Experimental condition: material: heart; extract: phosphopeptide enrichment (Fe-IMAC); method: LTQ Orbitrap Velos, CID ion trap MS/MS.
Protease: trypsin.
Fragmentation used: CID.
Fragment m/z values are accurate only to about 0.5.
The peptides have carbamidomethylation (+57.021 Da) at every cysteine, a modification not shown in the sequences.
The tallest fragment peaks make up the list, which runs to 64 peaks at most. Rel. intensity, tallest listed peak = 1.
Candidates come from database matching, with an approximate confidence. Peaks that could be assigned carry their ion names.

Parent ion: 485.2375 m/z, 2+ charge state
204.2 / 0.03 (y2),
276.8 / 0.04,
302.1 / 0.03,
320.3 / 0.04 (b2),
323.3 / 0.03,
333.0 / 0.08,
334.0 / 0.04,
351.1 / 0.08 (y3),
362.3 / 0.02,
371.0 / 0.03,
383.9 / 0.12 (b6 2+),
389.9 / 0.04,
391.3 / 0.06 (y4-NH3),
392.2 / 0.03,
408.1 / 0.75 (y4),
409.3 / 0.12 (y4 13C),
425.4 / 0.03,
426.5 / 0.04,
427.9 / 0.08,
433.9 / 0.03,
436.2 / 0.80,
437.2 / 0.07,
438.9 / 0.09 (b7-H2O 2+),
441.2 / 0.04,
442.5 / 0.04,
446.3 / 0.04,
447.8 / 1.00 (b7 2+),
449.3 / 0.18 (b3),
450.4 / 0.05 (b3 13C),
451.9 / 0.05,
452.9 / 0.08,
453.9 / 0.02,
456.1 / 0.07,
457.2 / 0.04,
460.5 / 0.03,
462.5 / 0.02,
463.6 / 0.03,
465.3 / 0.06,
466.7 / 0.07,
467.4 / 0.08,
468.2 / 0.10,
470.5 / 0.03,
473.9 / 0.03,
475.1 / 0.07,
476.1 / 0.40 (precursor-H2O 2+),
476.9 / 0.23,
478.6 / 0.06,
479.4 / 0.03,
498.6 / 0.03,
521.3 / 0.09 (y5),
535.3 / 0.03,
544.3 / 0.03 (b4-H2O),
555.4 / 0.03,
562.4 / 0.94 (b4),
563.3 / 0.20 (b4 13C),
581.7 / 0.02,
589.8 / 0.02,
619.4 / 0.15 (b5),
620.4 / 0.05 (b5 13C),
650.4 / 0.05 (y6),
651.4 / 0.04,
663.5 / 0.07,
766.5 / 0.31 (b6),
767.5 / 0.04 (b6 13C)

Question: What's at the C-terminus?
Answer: That is glycine (G).

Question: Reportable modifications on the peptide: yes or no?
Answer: Yes, the following: formylation on the N-terminus.

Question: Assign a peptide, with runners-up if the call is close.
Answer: (fo)-YKELGFQG [90%]

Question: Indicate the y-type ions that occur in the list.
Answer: y2, y3, y4, y5 and y6.